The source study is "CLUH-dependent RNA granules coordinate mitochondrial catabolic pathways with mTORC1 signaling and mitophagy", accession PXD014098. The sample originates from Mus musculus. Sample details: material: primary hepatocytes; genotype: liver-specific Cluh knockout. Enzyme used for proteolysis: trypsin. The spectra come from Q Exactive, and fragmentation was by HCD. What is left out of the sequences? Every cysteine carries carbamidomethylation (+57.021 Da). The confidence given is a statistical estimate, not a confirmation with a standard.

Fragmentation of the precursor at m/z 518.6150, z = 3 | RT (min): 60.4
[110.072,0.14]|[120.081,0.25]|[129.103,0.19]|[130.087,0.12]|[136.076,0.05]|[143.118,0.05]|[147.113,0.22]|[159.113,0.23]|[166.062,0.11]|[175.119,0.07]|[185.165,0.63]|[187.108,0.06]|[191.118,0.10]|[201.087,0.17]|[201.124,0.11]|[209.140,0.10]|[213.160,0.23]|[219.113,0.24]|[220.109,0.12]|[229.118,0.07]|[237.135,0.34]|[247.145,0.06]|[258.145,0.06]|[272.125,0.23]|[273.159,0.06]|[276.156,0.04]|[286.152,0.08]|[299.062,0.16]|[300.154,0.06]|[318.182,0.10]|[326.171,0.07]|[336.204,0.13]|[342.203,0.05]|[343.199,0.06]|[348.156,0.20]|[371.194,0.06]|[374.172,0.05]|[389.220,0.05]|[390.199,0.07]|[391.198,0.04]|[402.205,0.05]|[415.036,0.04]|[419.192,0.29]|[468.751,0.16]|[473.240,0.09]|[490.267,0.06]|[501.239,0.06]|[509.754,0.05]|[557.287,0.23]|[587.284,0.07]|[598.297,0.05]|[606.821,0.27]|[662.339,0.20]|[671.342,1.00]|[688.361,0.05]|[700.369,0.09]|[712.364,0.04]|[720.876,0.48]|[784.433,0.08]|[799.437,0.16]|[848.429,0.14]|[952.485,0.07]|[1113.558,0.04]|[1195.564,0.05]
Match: IVEVGPRDGLQNEK
Est. probability: 99%
Alternative assignments: nothing close
Theoretical neutral mass: 1552.8209 Da
Mass error: +1.4 ppm
Bond coverage: 8 of 13
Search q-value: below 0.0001
Observed mass: 1552.823 Da
Fragment matches: 671.342 = y12++, 185.165 = a2+, 720.876 = y13++, 606.821 = y11++, 557.287 = y10++, 213.160 = b2+, 147.113 = y1+, 662.339 = y12-H2O++, 129.103 = y1-H2O+, 130.087 = y1-NH3+, 201.124 = internal VE-CO, 229.118 = internal VE, 390.199 = y3+, 258.145 = y2-H2O+, 342.203 = b3+, 688.361 = y6+, 712.364 = y13-NH3++, 1113.558 = y10+, 276.156 = y2+